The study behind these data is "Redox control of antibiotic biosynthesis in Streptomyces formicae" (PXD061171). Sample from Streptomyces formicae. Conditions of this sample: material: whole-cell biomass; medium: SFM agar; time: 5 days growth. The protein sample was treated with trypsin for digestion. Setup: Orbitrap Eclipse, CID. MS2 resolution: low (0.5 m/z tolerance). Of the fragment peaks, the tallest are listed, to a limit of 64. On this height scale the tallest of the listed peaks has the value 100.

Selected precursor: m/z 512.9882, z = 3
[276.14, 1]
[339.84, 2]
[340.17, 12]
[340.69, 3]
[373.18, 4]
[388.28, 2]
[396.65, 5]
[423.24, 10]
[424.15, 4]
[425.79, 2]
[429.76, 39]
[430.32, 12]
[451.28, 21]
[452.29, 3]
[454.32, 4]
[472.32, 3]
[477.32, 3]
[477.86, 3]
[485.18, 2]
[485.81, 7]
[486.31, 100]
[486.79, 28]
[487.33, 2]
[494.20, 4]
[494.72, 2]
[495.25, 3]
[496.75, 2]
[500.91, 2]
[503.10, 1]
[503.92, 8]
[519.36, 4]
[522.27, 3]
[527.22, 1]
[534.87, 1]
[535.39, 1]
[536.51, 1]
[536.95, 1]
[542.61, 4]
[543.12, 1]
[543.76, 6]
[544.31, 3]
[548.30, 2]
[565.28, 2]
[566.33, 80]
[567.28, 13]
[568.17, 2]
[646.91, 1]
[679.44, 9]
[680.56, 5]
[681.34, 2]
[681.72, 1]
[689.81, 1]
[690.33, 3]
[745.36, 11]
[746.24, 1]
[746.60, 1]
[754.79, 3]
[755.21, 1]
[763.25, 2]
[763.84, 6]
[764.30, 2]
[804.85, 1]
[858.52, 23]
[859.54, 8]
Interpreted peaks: 340.17 (y3²⁺), 373.18 (b4²⁺), 429.76 (b5²⁺), 451.28 (y1), 486.31 (b6²⁺), 519.36 (b2), 543.76 (b7²⁺), 548.30 (y2-H2O), 566.33 (y2), 567.28 (y2 isotope), 679.44 (y3), 680.56 (y3 isotope), 745.36 (b4), 746.24 (b4 isotope), 858.52 (b5), 859.54 (b5 isotope)
Call: (tmtpro)-LTPELIDK(tmtpro) [fairly high]
Elemental formula: C58[13C]14H123N11[15N]4O20
Explained intensity: 67%
Bonds covered: 5 of 7
Precursor neutral mass: 1535.943 Da
Residues whose order the peaks leave open: L1-T2, P3-E4